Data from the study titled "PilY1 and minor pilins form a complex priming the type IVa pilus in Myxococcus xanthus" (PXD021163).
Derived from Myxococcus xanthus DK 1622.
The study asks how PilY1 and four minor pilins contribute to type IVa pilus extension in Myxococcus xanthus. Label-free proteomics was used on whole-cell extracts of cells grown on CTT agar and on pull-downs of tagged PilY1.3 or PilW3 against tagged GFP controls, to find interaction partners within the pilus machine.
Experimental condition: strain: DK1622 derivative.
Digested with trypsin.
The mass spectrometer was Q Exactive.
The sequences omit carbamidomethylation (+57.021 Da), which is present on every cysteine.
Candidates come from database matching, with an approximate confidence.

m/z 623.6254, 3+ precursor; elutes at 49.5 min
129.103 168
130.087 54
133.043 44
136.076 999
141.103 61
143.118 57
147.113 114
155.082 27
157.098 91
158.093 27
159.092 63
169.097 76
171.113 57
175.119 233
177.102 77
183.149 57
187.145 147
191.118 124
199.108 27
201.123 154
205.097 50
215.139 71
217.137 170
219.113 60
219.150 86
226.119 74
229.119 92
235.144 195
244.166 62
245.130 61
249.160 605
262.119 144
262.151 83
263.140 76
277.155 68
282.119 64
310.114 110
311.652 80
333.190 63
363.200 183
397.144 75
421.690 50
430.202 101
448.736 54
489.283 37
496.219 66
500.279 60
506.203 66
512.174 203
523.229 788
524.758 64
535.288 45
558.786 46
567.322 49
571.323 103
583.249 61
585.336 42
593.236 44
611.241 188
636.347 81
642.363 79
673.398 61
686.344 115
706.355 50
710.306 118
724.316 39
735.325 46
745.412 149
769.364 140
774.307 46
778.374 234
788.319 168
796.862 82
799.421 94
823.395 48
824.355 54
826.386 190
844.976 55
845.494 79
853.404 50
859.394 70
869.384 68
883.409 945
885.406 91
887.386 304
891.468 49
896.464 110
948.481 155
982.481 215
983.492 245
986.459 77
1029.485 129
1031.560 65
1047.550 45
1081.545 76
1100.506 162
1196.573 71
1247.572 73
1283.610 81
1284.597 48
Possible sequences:
* YIN(+0.98)GHSDVVGGFVCTSR - probable
Modified residues: deamidation on N3 | Calculated mass: 1867.8523 Da | Intensity explained: 59% | Bond coverage: 14 of 16 | Protein match: Cys/Met metabolism PLP-dependent enzyme (MXAN_2035, Q1DAQ9) | Location: 196-212 | Measured neutral mass: 1867.854 Da | Residues whose order the peaks leave open: N3-H5
Assignments:
129.10: int(VG-CO)
133.04: immonium C(cam)
136.08: immonium Y
157.10: int(VG)
158.09: y1-NH3
175.12: y1
177.10: int(GF-CO)
201.12: int(IN(+0.98)-CO)
205.10: int(GF)
229.12: int(IN(+0.98))
249.16: a2
262.12: y4^2
262.15: y2
277.16: b2
282.12: int(GHS)
310.11: int(N(+0.98)GH)
311.65: y5^2
363.20: y3
397.14: int(N(+0.98)GHS)
506.20: y4-NH3
523.23: y4
769.36: y6
788.32: b7
796.86: y15^2
826.39: y7
853.40: y16^2
859.39: a8
869.38: b8-H2O
883.41: y8
887.39: b8
982.48: y9
983.49: y9 isotope
986.46: b9
1081.55: y10
1100.51: b11
1196.57: y11
1247.57: b12
1283.61: y12